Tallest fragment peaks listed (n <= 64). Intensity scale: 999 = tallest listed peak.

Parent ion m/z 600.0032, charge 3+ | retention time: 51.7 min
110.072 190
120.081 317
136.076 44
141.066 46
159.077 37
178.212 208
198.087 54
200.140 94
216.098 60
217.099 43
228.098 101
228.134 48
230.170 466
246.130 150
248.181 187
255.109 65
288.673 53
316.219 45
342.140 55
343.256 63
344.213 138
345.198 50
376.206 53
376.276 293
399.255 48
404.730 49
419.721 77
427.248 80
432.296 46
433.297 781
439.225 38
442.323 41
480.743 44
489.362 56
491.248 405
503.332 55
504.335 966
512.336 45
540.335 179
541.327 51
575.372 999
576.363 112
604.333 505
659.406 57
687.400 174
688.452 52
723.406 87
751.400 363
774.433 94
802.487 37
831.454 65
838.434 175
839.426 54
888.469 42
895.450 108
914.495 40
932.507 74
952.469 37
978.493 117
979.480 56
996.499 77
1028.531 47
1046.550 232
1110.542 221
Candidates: {"[+229.1629]-NM[+15.9949]LFSGTNIAAGK[+229.1629]": "99%"}
PTMs: a TMT 6/10/11-plex tag on the N-terminus, oxidation on M2 and a TMT 6/10/11-plex tag on K13 | Chemical formula: C73[13C]8H134N18[15N]2O23S | Monoisotopic mass: 1796.9861 Da | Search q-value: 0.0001 | Observed mass: 1796.988 Da | Order not shown by the fragments: none
Matched peaks: 376.276 = y1 | 433.297 = y2 | 504.335 = y3 | 575.372 = y4 | 688.452 = y5 | 344.213 = b1 | 491.248 = b2 | 604.333 = b3 | 751.400 = b4 | 838.434 = b5 | 895.450 = b6 | 996.499 = b7 | 1110.542 = b8 | 427.248 = b2-CH4SO | 540.335 = b3-CH4SO | 687.400 = b4-CH4SO | 774.433 = b5-CH4SO | 831.454 = b6-CH4SO | 932.507 = b7-CH4SO | 978.493 = b7-H2O | 979.480 = b7-NH3 | 1046.550 = b8-CH4SO | 316.219 = a1 | 723.406 = a4 | 141.066 = internal-GT-H2O | 159.077 = internal-GT | 198.087 = internal-TN-H2O | 200.140 = internal-NI-CO | 216.098 = internal-TN | 228.134 = internal-NI | 120.081 = immonium F | 230.170 = cleaved tag

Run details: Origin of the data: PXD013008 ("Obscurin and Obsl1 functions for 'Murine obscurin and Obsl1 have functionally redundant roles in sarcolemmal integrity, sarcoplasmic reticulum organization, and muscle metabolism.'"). Sample from Mus musculus. The sample: run type: fraction series; material: soleus muscle. The proteins were cleaved with trypsin. Mass spectrometer LTQ Orbitrap Elite, fragmentation HCD.